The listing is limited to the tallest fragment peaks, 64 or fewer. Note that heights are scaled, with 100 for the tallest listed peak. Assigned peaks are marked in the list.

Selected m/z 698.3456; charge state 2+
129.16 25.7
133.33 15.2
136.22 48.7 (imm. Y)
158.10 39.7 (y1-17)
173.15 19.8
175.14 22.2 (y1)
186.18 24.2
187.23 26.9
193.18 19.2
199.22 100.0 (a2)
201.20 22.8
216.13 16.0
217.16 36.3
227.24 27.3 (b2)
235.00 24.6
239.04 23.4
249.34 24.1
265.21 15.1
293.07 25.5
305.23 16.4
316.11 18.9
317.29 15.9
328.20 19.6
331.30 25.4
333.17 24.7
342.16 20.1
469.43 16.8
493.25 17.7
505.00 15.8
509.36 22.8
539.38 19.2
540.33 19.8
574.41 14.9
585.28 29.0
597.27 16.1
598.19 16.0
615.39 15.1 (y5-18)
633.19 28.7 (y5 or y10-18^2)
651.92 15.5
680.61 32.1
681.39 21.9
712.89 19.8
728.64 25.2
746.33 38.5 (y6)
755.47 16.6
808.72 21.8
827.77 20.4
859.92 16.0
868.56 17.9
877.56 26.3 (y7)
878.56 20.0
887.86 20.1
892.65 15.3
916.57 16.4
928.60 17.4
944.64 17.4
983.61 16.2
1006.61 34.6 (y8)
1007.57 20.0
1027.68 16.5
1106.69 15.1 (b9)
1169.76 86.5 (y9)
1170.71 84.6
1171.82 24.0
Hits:
* IIYEMIDEVDR (confidence 99%)
Formula: C61H98N14O21S
Calculated monoisotopic mass: 1394.6752 Da
Cleavages seen: 6 of 10
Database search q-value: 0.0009
Order taken from the database: I6-V9

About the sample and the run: Protein digestion was performed with trypsin. The peptide ions were fragmented by HCD. The fragment scans are low resolution (about ±0.5 m/z).